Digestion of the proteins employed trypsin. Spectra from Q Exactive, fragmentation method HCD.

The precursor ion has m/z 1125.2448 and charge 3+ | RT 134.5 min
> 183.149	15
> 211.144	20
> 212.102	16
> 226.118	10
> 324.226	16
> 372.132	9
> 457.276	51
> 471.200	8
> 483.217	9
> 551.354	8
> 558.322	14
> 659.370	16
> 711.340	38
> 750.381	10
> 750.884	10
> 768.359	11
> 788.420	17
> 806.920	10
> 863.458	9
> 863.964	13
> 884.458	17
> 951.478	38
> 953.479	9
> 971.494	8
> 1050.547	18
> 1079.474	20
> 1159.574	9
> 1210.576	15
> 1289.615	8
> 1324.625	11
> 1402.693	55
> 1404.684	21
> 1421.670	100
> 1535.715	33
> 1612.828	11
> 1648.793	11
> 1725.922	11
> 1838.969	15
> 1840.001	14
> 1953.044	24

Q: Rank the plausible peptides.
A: GSVSTSPYYHPLIPILLNPNC[+57.0215]VYETTPNVK 99%

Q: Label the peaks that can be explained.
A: 457.276 = y4+, 558.322 = y5+, 659.370 = y6+, 788.420 = y7+, 951.478 = y8+, 1050.547 = y9+, 1210.576 = y10+, 1324.625 = y11+, 1421.670 = y12+, 711.340 = y12++, 1535.715 = y13+, 768.359 = y13++, 1648.793 = y14+, 1079.474 = b10+, 1289.615 = b12+, 1402.693 = b13+, 750.381 = b14++, 1612.828 = b15+, 806.920 = b15++, 1725.922 = b16+, 863.458 = b16++, 1953.044 = b18+, 226.118 = b3-H2O+, 183.149 = internal PL-CO, 211.144 = internal PL, 212.102 = internal NP, 324.226 = internal PLI, 372.132 = internal PNC[+57.0215], 471.200 = internal PNC[+57.0215]V, 551.354 = internal PILLN, 750.884 = b14++ M+1, 863.964 = b16++ M+1

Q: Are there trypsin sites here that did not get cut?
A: Count: 0.

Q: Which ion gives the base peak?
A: m/z 1421.670 represents y12+, namely the last 12 residues (PNCVYETTPNVK), charge 1+.

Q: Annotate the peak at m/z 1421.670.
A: m/z 1421.670 is labelled y12+, which refers to the last 12 residues (PNCVYETTPNVK), charge 1+.